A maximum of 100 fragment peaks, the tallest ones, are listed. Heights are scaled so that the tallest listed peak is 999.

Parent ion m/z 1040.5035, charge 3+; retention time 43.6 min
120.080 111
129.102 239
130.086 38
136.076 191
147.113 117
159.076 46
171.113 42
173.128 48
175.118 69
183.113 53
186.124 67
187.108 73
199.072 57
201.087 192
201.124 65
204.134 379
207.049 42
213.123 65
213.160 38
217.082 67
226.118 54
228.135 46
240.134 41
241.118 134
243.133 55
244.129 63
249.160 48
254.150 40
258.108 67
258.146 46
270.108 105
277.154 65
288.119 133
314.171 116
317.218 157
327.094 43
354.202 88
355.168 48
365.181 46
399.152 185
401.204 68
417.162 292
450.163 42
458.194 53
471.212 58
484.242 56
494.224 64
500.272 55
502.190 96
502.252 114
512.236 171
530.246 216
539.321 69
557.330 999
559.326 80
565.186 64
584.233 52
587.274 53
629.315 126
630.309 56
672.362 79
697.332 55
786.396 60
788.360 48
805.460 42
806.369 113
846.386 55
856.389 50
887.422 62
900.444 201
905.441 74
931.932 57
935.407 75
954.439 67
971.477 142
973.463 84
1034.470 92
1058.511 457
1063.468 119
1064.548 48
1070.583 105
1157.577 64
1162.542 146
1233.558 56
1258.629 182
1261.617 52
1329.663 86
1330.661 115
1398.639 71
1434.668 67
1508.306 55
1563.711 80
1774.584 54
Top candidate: ESAEIVGDNYDKIEQVATVSANNDPE[Methyl]IGK, 90%
Chemical formula: C132H211N35O52
Calculated monoisotopic mass: 3118.4942 Da
Precursor mass error: -1.8 ppm
Intensity explained: 72%
Backbone bonds with an ion: 20 of 28
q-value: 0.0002
Precursor neutral mass: 3118.489 Da
Fragment matches: 557.330 (y_5) | 1058.511 (y_10) | 204.134 (y_2) | 417.162 (b_4) | 129.102 (y_1-H2O) | 530.246 (b_5) | 900.444 (y_8) | 201.087 (int AE) | 136.076 (Imm-Y) | 399.152 (b_4-H2O) | 1258.629 (y_12) | 512.236 (b_5-H2O) | 317.218 (y_3) | 971.477 (y_9) | 241.118 (int PE[Methyl]) | 288.119 (b_3) | 629.315 (b_6) | 147.113 (y_1) | 314.171 (int AEI) | 1330.661 (y_13 13C) | 502.252 (a_5) | 270.108 (b_3-H2O) | 354.202 (int PE[Methyl]I) | 1329.663 (y_13) | 973.463 (b_18-NH3²⁺) | 1563.711 (b_14) | 672.362 (y_6) | 187.108 (y_2-NH3) | 539.321 (y_5-H2O) | 401.204 (int SAEI) | 258.108 (int EQ) | 1434.668 (b_13) | 217.082 (b_2) | 186.124 (y_2-H2O) | 201.124 (int TV) | 213.123 (int PE[Methyl]-CO) | 1157.577 (y_11) | 244.129 (int DK) | 786.396 (y_7) | 199.072 (b_2-H2O) | 243.133 (int EI) | 846.386 (b_15²⁺) | 183.113 (int TV-H2O) | 173.128 (int TV-CO) | 159.076 (int SA) | 228.135 (int QV) | 258.146 (int VSA) | 171.113 (int VA) | 450.163 (int GDNY) | 240.134 (int VSA-H2O) | 130.086 (y_1-NH3) | 213.160 (int IV)

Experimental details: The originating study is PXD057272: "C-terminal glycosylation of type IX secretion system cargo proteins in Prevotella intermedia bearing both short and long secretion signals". The sample derives from Prevotella intermedia ATCC 25611 = DSM 20706. Sample details: strain: ATCC 25611; medium: brain-heart infusion and tryptic soy broth with hemin, vitamin K and cysteine; time: 24 h growth. Protein cleavage by trypsin. The instrument in this experiment was Orbitrap Fusion Lumos.